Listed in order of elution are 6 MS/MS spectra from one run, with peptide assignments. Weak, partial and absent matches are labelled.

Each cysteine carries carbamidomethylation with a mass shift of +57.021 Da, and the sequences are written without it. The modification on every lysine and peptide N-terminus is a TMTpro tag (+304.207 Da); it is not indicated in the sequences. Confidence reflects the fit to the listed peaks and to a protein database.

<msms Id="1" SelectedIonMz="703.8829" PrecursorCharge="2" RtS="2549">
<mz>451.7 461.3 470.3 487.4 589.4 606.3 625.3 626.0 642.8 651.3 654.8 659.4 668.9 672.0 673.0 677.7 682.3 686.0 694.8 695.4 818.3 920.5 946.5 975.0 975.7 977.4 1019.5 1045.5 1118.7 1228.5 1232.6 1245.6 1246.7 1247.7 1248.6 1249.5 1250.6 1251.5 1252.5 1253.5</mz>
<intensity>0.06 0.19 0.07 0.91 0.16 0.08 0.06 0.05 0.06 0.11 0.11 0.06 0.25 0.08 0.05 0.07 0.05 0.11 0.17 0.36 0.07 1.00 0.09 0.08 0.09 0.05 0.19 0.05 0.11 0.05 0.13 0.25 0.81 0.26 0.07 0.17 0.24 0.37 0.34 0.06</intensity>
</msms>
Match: GVQDTDVVNR (0.99)
Protein match: Hexokinase HKDC1 (Hkdc1, Q91W97) | Organism: Mus musculus | Order not shown by the fragments: D4-D6
Matched peaks:
m/z 920.5: b_6
m/z 487.4: y_4
m/z 1019.5: b_7
m/z 461.3: b_2
m/z 694.8: precursor-H2O^2
m/z 589.4: b_3
m/z 1232.6: b_9
m/z 1118.7: b_8
m/z 946.5: y_8
m/z 470.3: y_4-NH3
m/z 1045.5: y_9

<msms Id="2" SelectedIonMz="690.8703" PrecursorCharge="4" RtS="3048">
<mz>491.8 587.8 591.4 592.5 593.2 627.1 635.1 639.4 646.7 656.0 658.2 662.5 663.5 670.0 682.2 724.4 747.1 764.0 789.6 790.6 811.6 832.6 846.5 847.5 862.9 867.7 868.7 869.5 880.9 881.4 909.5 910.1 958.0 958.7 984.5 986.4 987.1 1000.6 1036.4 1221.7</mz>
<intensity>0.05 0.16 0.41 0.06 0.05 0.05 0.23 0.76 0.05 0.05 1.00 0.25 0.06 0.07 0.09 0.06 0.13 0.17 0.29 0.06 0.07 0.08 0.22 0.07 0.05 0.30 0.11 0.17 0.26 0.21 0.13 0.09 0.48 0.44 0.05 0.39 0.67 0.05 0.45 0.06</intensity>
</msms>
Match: TQGVVGPGPHEEQRPYPQGLPGR (0.99)
Protein match: Protein bassoon (Bsn, O88737) | Organism: Mus musculus | Order not shown by the fragments: T1-G3, Q13-R14, P15-Y16, P17-R23
Matched peaks:
m/z 658.2: y_18^3
m/z 639.4: y_17^3
m/z 958.0: y_17^2
m/z 1036.4: y_19^2
m/z 591.4: b_3
m/z 986.4: y_18^2
m/z 789.6: b_5
m/z 880.9: y_15^2
m/z 662.5: a_4
m/z 635.1: y_11^2
m/z 846.5: b_6
m/z 869.5: y_8-H2O
m/z 764.0: y_13^2
m/z 587.8: y_15^3
m/z 747.1: b_12^2
m/z 909.5: y_16^2
m/z 682.2: b_11^2
m/z 832.6: y_14^2
m/z 847.5: b_6+i
m/z 724.4: y_7
m/z 790.6: b_5+i
m/z 592.5: b_3+i
m/z 1000.6: b_8
m/z 984.5: y_9

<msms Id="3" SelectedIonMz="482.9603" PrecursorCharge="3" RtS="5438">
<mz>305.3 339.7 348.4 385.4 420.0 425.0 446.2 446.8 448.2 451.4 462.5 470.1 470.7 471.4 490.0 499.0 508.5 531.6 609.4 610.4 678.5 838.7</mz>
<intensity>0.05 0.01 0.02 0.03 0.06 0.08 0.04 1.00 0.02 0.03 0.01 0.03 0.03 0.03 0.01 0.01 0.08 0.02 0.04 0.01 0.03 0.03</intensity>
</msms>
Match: LLFCTGK (0.45); alternatively LIFCTGK (0.45)
Mass alone cannot separate the I and L versions.
Matched peaks for the leading candidate:
m/z 508.5: y_2
m/z 420.0: b_4^2
m/z 305.3: y_3^2
m/z 609.4: y_3
m/z 678.5: b_3
m/z 451.4: y_1
m/z 385.4: y_4^2
m/z 838.7: b_4
m/z 610.4: y_3+i

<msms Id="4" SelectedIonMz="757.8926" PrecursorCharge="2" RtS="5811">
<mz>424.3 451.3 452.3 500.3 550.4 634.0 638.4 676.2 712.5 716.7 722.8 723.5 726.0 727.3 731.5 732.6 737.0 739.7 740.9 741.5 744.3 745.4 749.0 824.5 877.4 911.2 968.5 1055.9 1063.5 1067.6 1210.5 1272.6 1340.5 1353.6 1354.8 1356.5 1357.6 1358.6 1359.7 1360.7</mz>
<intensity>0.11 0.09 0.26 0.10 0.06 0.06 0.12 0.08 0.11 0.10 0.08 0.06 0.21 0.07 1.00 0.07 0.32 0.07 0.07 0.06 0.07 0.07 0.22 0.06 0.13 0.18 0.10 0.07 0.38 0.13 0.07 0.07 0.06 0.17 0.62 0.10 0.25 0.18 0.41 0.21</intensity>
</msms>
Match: FWDASGVCLR (0.99)
Protein match: LLGL scribble cell polarity complex component 2 (Llgl2, Q3TJ91) | Organism: Mus musculus | Order not shown by the fragments: D3-A4, S5-G6, C8-L9
Matched peaks:
m/z 1063.5: y_9
m/z 452.3: b_1
m/z 749.0: precursor-H2O^2
m/z 877.4: y_8
m/z 1067.6: b_7
m/z 638.4: b_2
m/z 424.3: a_1
m/z 968.5: b_6
m/z 744.3: y_7-H2O
m/z 1340.5: b_9
m/z 824.5: b_4

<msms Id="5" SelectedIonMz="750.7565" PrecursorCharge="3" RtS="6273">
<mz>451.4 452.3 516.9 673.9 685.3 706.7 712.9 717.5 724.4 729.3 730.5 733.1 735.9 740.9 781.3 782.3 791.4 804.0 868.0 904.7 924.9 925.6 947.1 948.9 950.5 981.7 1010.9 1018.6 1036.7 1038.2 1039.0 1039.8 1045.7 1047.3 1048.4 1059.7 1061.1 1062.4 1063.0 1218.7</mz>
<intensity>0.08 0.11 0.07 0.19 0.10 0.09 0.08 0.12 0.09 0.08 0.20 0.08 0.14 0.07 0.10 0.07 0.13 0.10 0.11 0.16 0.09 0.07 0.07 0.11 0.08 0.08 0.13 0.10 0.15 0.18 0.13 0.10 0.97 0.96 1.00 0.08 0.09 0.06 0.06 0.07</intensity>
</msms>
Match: TLLRDESLNIFQNLNR (0.99)
Protein match: Rod cGMP-specific 3',5'-cyclic phosphodiesterase subunit alpha (Pde6a, P27664) | Organism: Mus musculus | Order not shown by the fragments: T1-D5, S7-L8, N15-R16
Matched peaks:
m/z 730.5: b_10^2
m/z 673.9: b_9^2
m/z 904.7: y_7
m/z 791.4: y_6
m/z 868.0: b_12^2
m/z 452.3: b_5^2
m/z 804.0: b_11^2
m/z 1018.6: y_8
m/z 924.9: b_13^2
m/z 981.7: b_14^2
m/z 516.9: b_6^2
m/z 1218.7: y_10

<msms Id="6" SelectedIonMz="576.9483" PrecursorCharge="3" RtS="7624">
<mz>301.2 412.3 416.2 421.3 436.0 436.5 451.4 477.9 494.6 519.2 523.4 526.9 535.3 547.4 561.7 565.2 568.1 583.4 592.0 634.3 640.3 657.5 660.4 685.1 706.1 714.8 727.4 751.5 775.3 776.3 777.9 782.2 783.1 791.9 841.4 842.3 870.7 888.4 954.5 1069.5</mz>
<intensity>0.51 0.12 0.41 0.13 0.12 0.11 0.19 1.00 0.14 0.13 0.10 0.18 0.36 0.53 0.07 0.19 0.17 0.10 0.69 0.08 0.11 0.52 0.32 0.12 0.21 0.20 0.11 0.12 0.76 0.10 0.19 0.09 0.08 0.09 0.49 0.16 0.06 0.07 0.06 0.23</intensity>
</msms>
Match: MFGSNLDLMDPGQ (0.99)
Protein match: cAMP-dependent protein kinase type II-alpha regulatory subunit (Prkar2a, P12367) | Organism: Mus musculus | Order not shown by the fragments: M1-G3, P11-G12
Matched peaks:
m/z 477.9: b_6^2
m/z 775.3: y_7
m/z 592.0: b_8^2
m/z 547.4: y_5
m/z 657.5: b_9^2
m/z 301.2: y_3
m/z 841.4: b_5
m/z 416.2: y_4
m/z 535.3: b_7^2
m/z 660.4: y_6
m/z 1069.5: b_7
m/z 714.8: b_10^2
m/z 842.3: b_5+i
m/z 421.3: b_5^2
m/z 640.3: b_3
m/z 727.4: b_4
m/z 776.3: y_7+i
m/z 791.9: b_12^2
m/z 888.4: y_8
m/z 954.5: b_6

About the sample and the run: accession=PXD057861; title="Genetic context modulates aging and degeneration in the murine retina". Source species: Mus musculus. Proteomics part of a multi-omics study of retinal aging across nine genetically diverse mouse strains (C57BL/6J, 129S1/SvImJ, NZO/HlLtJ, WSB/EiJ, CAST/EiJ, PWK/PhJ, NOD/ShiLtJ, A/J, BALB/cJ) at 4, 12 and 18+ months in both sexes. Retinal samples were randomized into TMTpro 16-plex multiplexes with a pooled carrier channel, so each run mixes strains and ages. Digested with trypsin. The fragmentation method was CID, and the measurements were made on Orbitrap Eclipse. Fragments were measured at unit resolution, so match them within 0.5 m/z.